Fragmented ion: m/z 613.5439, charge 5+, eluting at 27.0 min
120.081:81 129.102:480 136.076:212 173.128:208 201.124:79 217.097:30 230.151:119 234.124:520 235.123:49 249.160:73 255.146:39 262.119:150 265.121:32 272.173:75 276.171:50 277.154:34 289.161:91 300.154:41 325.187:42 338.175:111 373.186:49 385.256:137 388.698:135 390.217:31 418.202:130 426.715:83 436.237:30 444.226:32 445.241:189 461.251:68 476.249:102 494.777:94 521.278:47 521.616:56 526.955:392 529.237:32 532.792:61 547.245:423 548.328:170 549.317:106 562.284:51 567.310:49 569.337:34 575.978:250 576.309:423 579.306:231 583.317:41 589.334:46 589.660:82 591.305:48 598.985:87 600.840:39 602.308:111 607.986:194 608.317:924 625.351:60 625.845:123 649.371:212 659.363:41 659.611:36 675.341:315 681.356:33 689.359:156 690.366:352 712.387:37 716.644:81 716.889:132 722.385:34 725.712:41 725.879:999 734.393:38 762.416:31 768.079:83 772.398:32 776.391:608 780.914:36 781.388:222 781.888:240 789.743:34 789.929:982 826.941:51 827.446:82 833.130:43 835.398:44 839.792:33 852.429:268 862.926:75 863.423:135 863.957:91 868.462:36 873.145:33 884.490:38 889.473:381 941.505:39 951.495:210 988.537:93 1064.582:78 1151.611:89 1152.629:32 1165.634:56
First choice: TVTKHPHVLAVDLGKEREFSGITYLPR
Confidence: fairly confident
Mods: none
Elemental formula: C139H223N39O39
Species: Akkermansia muciniphila
Explained peaks: 120.081 -> imm. F; 136.076 -> imm. Y; 173.128 -> a2; 201.124 -> b2; 255.146 -> y2-NH3; 272.173 -> y2; 325.187 -> y5^2; 385.256 -> y3; 445.241 -> y8-NH3^2; 548.328 -> y4; 549.317 -> b5-H2O; 589.334 -> y15^3; 649.371 -> y5; 725.879 -> y12-NH3^2; 734.393 -> y12^2; 768.079 -> b21^3; 789.929 -> y13-NH3^2; 826.941 -> y14^2; 827.446 -> y14^2 M+1; 833.130 -> y22^3; 889.473 -> y8-NH3; 1151.611 -> b21^2
Looks chimeric with: NFKAEVYVLTKEEGGR, charge 3, m/z 613.99; its peaks: 262.119 -> b2; 289.161 -> y3; 390.217 -> b3; 461.251 -> b4; 547.245 -> y5; 675.341 -> y6; 776.391 -> y7; 852.429 -> b7; 951.495 -> b8; 1064.582 -> b9; 1165.634 -> b10

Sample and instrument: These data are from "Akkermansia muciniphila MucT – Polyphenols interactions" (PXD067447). The biological source of the sample is Akkermansia muciniphila ATCC BAA-835. Experimental condition: strain: MucT (ATCC BAA-835); material: cells; medium: basal medium; treatment: vehicle control; time: 12 h. Peptides were produced with trypsin as the protease. Acquired on Orbitrap Exploris 480 with HCD.